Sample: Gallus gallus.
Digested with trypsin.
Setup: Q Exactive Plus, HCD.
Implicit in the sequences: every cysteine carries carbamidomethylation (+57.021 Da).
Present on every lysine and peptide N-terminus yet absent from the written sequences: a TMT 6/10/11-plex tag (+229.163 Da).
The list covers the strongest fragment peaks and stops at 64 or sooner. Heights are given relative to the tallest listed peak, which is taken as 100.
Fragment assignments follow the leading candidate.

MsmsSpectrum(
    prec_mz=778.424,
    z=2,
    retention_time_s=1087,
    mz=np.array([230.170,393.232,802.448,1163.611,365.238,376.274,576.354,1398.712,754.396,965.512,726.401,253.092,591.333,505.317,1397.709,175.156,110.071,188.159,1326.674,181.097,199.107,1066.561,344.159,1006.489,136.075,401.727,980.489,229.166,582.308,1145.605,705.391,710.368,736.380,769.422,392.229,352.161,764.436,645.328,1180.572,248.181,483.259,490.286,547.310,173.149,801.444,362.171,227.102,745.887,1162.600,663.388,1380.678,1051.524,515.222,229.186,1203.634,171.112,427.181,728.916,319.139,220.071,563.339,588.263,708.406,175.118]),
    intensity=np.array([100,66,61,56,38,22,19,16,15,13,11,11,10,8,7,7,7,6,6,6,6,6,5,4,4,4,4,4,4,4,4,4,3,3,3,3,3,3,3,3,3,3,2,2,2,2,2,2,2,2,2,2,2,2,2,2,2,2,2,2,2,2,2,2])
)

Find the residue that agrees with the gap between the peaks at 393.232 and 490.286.
The match is proline (P): gap 97.054, residue mass 97.053.

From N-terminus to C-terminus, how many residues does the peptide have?
9 residues.

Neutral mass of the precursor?
It is 1554.833 Da, since (m/z − 1.00728) × 2 gives that value.

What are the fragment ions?
376.274 → y1
505.317 → y2
576.354 → y3
705.391 → y4
802.448 → y5
401.727 → y5++
965.512 → y6
483.259 → y6++
1066.561 → y7
1163.611 → y8
582.308 → y8++
393.232 → b1
490.286 → b2
591.333 → b3
754.396 → b4
980.489 → b6
1051.524 → b7
1180.572 → b8
1145.605 → y8-H2O
736.380 → b4-H2O
365.238 → a1
563.339 → a3
726.401 → a4
769.422 → prec-H2O++
171.112 → int(PT-CO)
181.097 → int(PT-H2O)
199.107 → int(PT)
227.102 → int(PE)
344.159 → int(PTY-H2O)
362.171 → int(PTY)
427.181 → int(PEAE)
588.263 → int(PTYPE)
136.075 → imm Y
230.170 → cleaved tag

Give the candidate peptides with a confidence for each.
#1 YPTYPEAEK, probability 99%

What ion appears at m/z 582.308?
Assignment for m/z 582.308: y8++, i.e. the last 8 residues (PTYPEAEK), charge 2+.